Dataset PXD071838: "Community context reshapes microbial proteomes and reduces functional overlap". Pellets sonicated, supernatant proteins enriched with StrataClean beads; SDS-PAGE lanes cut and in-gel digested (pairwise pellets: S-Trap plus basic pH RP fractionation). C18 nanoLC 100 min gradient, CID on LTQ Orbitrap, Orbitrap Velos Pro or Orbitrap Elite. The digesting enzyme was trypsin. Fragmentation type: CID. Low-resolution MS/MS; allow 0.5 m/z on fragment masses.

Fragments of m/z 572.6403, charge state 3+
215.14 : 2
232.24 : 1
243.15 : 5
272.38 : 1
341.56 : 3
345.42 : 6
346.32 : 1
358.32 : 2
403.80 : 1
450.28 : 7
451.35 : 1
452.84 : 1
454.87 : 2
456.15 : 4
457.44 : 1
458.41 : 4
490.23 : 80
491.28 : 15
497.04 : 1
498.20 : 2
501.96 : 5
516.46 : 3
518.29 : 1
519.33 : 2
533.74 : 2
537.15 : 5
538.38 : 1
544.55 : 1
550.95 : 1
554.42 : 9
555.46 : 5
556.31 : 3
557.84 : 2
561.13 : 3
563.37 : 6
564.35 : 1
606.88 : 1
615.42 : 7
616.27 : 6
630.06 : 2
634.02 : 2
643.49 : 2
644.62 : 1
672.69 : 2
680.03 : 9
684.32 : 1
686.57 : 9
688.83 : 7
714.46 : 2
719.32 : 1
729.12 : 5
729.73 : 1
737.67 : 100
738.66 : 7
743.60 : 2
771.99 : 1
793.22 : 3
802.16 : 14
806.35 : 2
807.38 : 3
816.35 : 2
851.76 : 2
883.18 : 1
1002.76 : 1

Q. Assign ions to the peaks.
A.
- y3+, 345.42
- y4+, 458.41
- y9++, 456.15
- y11++, 615.42
- y12++, 680.03
- y13++, 737.67
- y14++, 802.16
- b2+, 243.15
- b3+, 358.32
- b8++, 501.96
- b12++, 686.57
- y5-H2O+, 554.42

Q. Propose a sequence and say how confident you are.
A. {"IEDEYRPVAANLLGR": "near certain, 99%"}